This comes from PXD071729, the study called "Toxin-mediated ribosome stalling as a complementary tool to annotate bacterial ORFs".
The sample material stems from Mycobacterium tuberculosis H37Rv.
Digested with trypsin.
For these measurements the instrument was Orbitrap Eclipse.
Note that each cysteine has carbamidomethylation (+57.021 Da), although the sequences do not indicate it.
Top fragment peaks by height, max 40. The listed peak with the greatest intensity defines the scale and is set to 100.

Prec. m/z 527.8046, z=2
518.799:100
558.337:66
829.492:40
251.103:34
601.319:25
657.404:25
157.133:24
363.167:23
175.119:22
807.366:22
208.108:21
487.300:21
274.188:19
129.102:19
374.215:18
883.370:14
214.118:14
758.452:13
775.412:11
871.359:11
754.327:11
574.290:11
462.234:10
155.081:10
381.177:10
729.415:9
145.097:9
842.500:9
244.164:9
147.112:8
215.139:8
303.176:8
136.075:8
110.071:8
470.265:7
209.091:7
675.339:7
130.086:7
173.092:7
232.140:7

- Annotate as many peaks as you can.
  m/z 145.10: internal AT-28
m/z 155.08: internal AT-18
m/z 173.09: internal AT
m/z 175.12: y1
m/z 208.11: b2-18
m/z 209.09: b2-17
m/z 232.14: y2
m/z 303.18: y3
m/z 374.22: y4
m/z 381.18: b4-17
m/z 487.30: y5
m/z 518.80: prec-18^2
m/z 558.34: y6
m/z 657.40: y7
m/z 758.45: y8
m/z 829.49: y9

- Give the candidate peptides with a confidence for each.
  1) QPATVAIAAGR: high, 99%

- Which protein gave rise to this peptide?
  Hydrogenobyrinate a,c-diamide synthase (cobB, P9WP97), residues 252 to 262.